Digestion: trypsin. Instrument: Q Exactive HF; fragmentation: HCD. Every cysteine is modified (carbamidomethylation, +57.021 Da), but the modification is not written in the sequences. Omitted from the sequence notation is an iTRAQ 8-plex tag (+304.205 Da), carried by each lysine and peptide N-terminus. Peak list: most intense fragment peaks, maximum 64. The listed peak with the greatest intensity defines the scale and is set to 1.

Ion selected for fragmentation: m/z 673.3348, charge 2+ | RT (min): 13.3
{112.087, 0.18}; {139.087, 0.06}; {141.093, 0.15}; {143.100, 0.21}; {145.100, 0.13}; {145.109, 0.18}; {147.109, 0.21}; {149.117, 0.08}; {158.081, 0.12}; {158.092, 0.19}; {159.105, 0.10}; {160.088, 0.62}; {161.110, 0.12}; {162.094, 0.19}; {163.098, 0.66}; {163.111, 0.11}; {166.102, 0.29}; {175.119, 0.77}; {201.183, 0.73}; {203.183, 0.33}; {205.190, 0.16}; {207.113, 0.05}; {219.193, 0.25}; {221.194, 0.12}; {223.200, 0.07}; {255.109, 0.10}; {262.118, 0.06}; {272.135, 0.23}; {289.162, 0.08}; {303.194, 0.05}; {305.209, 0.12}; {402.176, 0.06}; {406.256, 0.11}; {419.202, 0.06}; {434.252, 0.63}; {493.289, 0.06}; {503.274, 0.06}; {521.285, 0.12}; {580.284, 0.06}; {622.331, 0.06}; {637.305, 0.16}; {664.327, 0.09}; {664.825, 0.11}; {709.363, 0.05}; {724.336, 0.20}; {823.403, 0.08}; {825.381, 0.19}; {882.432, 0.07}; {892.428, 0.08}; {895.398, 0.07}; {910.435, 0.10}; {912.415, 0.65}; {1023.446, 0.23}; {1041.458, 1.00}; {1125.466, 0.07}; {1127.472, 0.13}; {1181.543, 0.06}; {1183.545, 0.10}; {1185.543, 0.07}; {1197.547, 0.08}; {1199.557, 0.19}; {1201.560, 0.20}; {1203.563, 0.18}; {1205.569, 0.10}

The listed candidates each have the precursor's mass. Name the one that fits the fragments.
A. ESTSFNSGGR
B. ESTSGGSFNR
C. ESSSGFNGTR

Choice B, ESTSGGSFNR.

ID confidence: near certain, 99%
Peak identities:
175.119 → y1
289.162 → y2
580.284 → y5
637.305 → y6
724.336 → y7
825.381 → y8
912.415 → y9
434.252 → b1
521.285 → b2
622.331 → b3
709.363 → b4
823.403 → b6
910.435 → b7
158.092 → y1-NH3
272.135 → y2-NH3
419.202 → y3-NH3
895.398 → y9-NH3
503.274 → b2-H2O
892.428 → b7-H2O
406.256 → a1
493.289 → a2
664.327 → p-H2O++
664.825 → p-NH3++
112.087 → imm R-NH3
305.209 → cleaved tag